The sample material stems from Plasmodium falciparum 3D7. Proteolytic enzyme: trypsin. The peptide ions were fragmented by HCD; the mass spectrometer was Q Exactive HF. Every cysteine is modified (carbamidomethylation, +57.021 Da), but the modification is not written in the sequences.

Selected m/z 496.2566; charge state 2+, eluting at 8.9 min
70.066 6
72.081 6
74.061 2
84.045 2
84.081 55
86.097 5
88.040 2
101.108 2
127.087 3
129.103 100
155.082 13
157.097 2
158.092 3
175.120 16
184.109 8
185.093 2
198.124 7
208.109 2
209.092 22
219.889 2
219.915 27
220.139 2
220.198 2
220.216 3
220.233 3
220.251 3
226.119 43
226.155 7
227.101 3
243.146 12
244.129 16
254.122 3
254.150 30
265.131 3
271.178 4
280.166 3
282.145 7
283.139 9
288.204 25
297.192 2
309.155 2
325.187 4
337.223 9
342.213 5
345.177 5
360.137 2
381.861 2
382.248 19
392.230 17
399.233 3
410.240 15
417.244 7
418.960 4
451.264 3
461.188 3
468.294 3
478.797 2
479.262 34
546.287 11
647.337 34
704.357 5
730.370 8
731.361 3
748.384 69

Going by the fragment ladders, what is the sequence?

The precursor's neutral mass is 990.499 Da, given m/z 496.2566 and charge 2+.

In the y series, reading runs from the C-terminus and begins at water plus a proton (19.018):
y1 175.120: +156.102 = R
y2 288.204: +113.084 = L/I
y3 417.244: +129.040 = E
y4 546.287: +129.043 = E
y5 647.337: +101.050 = T
y6 748.384: +101.047 = T
Subtract the last y ion from the whole peptide (MH+): 243.12 = possibly D + K, or R + S

Here is the b series, read from the N-terminus and starting from a proton (1.007):
b2 244.129: +243.122 = possibly D + K, or R + S
b3 345.177: +101.048 = T

These steps get as far as <gap 243.122>TTEELR, leaving the gaps open. Leu and Ile weigh the same, so both are written L.

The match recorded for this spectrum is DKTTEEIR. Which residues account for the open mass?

The gap of 243.122 is DK, calculated 243.122.
Total: 990.498 Da calculated, 990.499 Da from the precursor.

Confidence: confident
Annotation: [(175.120, "y1"), (288.204, "y2"), (417.244, "y3"), (546.287, "y4"), (647.337, "y5"), (748.384, "y6"), (244.129, "b2"), (345.177, "b3"), (158.092, "y1-NH3"), (271.178, "y2-NH3"), (399.233, "y3-H2O"), (730.370, "y6-H2O"), (731.361, "y6-NH3"), (226.119, "b2-H2O"), (227.101, "b2-NH3"), (88.040, "a1"), (360.137, "int(TEE)"), (461.188, "int(TTEE)"), (74.061, "T immonium"), (84.045, "E-H2O immonium"), (84.081, "K-NH3 immonium"), (86.097, "L/I immonium"), (101.108, "K immonium")]